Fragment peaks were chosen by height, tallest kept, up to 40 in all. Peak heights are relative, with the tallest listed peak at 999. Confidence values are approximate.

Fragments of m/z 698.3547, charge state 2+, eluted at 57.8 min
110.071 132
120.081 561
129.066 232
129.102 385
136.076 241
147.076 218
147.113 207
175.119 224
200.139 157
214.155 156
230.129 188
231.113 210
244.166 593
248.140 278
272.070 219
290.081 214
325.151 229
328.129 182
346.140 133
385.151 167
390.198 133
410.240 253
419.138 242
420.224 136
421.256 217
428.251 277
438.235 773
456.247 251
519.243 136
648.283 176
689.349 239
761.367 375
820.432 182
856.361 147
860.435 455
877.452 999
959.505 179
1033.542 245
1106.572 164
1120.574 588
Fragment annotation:
877.45,y8+
1120.57,y11+
120.08,imm F
248.14,a2+
1033.54,y10+
689.35,precursor-H2O++
175.12,y1+
421.26,y3+
820.43,y7+
346.14,b3-NH3+
Proposed peptide: QFSGVGGQVDFVR
ID confidence: very strong, 99%
Competing matches: -
Elemental formula: C62H94N18O19
Calculated mass: 1394.6943 Da
Precursor mass error: +0.4 ppm
Backbone bonds with an ion: 6 of 12
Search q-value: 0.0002
Measured neutral mass: 1394.695 Da
Residues the ladder does not order: Q1-F2, G4-V5, G7-D10, F11-V12

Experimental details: Digestion enzyme: trypsin. Note that the data were acquired on Orbitrap Exploris 480 with HCD fragmentation.